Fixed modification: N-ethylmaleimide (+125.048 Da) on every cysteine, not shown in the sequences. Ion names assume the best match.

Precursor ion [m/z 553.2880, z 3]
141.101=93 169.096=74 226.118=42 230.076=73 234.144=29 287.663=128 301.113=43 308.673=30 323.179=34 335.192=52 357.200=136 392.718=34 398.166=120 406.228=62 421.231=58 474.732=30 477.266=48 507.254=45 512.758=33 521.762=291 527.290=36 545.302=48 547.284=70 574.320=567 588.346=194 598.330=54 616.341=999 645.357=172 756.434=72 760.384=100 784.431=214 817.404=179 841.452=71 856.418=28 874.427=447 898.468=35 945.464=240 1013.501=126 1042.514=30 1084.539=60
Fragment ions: 234.144 [y2 +SK] | 335.192 [y3 +T] | 406.228 [y4 +A] | 477.266 [y5 +A] | 574.320 [y6 +P] | 287.663 [y6(2+)] | 645.357 [y7 +A] | 323.179 [y7(2+)] | 760.384 [y8 +D] | 817.404 [y9 +G] | 874.427 [y10 +G] | 945.464 [y11 +A] | 1042.514 [y12 +P] | 521.762 [y12(2+)] | 545.302 [b5] | 616.341 [b6 +A] | 308.673 [b6(2+)] | 357.200 [b7(2+) +P] | 784.431 [b8 +A] | 392.718 [b8(2+)] | 841.452 [b9 +G] | 421.231 [b9(2+)] | 898.468 [b10 +G] | 1013.501 [b11 +D] | 507.254 [b11(2+)] | 1084.539 [b12 +A] | 856.418 [y10-18] | 512.758 [y12-18(2+)] | 527.290 [b5-18] | 598.330 [b6-18] | 588.346 [a6] | 756.434 [a8] | 547.284 [precursor-18(3+)] | 141.101 [internal-AP-28] | 169.096 [internal-AP] | 226.118 [internal-PAG] | 230.076 [internal-GGD] | 301.113 [internal-AGGD] | 398.166 [internal-PAGGD]
Hits:
1) TRLSSAPAGGDAPAATSK | 0.99
Modifications: none | Explained intensity: 99% | Bonds covered: 12 of 17 | Precursor neutral mass: 1656.842 Da | Residues the ladder does not order: T1-S5, S17-K18

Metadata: Organisms in this study: Yarrowia lipolytica and Rhodotorula toruloides. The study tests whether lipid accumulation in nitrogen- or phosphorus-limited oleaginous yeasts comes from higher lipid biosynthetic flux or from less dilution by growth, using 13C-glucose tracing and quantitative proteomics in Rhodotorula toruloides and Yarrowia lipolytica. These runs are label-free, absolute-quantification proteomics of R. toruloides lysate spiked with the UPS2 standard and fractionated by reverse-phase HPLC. Conditions of this sample: strain: IFO0880; material: cells; method: label-free data-dependent acquisition, Orbitrap Fusion Lumos. Digestion of the proteins employed trypsin. Fragmentation: HCD.